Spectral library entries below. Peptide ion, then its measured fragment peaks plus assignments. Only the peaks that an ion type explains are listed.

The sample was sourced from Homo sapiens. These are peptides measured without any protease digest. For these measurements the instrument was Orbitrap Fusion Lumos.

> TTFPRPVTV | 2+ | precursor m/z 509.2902
118.087	39	y1+
120.081	191	immonium F
175.108	131	a2+
185.093	92	b2-H2O+
201.124	11	y2-H2O+
203.103	137	b2+
219.135	71	y2+
254.162	17	internal-PR
332.162	86	b3-H2O+
399.238	11	y7-H2O++
415.257	17	y4+
551.332	38	internal-PRPVT
571.358	27	y5+
603.327	18	b5+
650.401	17	y6-H2O+
668.412	999	y6+
771.456	52	a7+
799.449	115	b7+
815.480	795	y7+
872.504	16	a8+
882.486	32	b8-H2O+
900.498	94	b8+
916.528	66	y8+
Est. probability: 99%

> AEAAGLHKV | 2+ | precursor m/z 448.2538
102.055	49	immonium E
110.072	46	immonium H
115.087	15	internal-AA-CO
143.082	18	internal-AA
173.093	476	a2+
183.077	11	b2-H2O+
201.088	489	b2+
246.182	74	y2+
251.151	11	internal-LH
254.114	15	b3-H2O+
266.162	91	internal-HK
272.125	155	b3+
308.173	51	internal-GLH
315.167	10	a4+
343.163	13	b4+
379.210	54	internal-AGLH
379.247	14	internal-LHK
383.242	164	y3+
436.268	70	internal-GLHK
496.326	28	y4+
553.348	256	y5+
622.333	14	a7+
624.385	365	y6+
650.328	16	b7+
695.423	999	y7+
778.423	12	b8+
806.456	266	y8-H2O+
824.466	145	y8+
895.502	170	parent+
Est. probability: 99%

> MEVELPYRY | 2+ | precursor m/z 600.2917
104.053	94	immonium M
182.082	24	y1+
233.096	351	a2+
243.135	21	internal-EL
261.091	651	b2+
338.184	22	y2+
340.152	25	internal-EVE-H2O
342.204	28	internal-VEL
358.162	40	internal-EVE
360.160	145	b3+
417.226	21	internal-PYR
461.208	22	a4+
489.203	121	b4+
501.248	34	y3+
581.274	57	y4-NH3+
598.301	909	y4+
711.385	552	y5+
822.418	55	y6-H2O+
840.428	788	y6+
939.497	999	y7+
1050.529	64	y8-H2O+
1068.539	260	y8+
Est. probability: 99%

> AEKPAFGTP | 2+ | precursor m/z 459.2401
116.071	999	y1+
120.081	54	immonium F
169.098	43	internal-PA
173.093	151	a2+
199.109	35	y2-H2O+
201.088	109	b2+
217.119	67	y2+
240.135	53	b5-H2O++
256.130	102	y3-H2O+
306.146	22	internal-FGT
316.167	73	internal-PAF
373.189	61	internal-PAFG
403.199	60	y4-H2O+
444.262	40	internal-KPAF
474.237	232	y5-H2O+
497.274	50	b5+
571.290	268	y6-H2O+
589.300	47	y6+
616.347	45	a6+
626.333	21	b6-H2O+
644.343	111	b6+
673.369	49	a7+
683.354	46	b7-H2O+
699.385	249	y7-H2O+
701.365	285	b7+
717.396	129	y7+
774.418	76	a8+
784.402	225	b8-H2O+
802.413	410	b8+
828.428	47	y8-H2O+
846.439	18	y8+
Est. probability: 99%